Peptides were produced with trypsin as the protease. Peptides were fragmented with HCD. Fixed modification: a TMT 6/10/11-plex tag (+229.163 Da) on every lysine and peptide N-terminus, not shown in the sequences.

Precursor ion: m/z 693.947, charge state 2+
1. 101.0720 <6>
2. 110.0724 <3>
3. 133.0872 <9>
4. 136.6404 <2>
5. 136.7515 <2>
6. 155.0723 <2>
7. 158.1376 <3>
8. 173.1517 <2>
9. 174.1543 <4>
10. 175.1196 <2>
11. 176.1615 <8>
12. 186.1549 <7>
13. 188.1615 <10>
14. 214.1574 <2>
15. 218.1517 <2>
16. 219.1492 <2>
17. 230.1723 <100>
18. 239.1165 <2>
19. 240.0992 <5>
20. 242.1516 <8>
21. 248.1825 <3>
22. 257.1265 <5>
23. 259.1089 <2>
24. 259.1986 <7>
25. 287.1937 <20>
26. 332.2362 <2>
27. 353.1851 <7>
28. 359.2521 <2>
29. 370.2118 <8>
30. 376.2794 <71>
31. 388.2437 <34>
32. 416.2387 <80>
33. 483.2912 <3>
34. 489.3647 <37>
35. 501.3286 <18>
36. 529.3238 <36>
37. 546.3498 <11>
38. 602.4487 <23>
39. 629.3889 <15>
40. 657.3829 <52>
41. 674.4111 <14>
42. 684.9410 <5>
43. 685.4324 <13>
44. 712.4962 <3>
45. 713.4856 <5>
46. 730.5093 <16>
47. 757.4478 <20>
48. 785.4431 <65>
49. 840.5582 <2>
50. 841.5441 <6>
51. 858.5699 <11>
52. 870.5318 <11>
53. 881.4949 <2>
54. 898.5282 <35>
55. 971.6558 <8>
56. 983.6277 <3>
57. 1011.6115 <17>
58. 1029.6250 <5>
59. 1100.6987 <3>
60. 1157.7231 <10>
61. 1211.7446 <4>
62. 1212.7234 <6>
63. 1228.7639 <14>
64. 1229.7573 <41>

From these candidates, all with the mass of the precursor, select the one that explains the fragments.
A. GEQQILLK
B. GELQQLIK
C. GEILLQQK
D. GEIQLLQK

B, which is GELQQLIK. b and y ion matches: 10 for A, 14 for B, 8 for C and 10 for D.

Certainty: 99%
Fragment matches:
101.0720: imm(Q)
214.1574: internal LQ-CO
230.1723: intact tag
242.1516: internal LQ
257.1265: internal QQ
259.1986: a1
287.1937: b1
359.2521: y1-NH3
370.2118: internal LQQ
376.2794: y1
388.2437: a2
416.2387: b2
489.3647: y2
501.3286: a3
529.3238: b3
602.4487: y3
629.3889: a4
657.3829: b4
684.9410: precursor-H2O++
685.4324: precursor-NH3++
712.4962: y4-H2O
713.4856: y4-NH3
730.5093: y4
757.4478: a5
785.4431: b5
841.5441: y5-NH3
858.5699: y5
870.5318: a6
881.4949: b6-NH3
898.5282: b6
971.6558: y6
1011.6115: b7
1100.6987: y7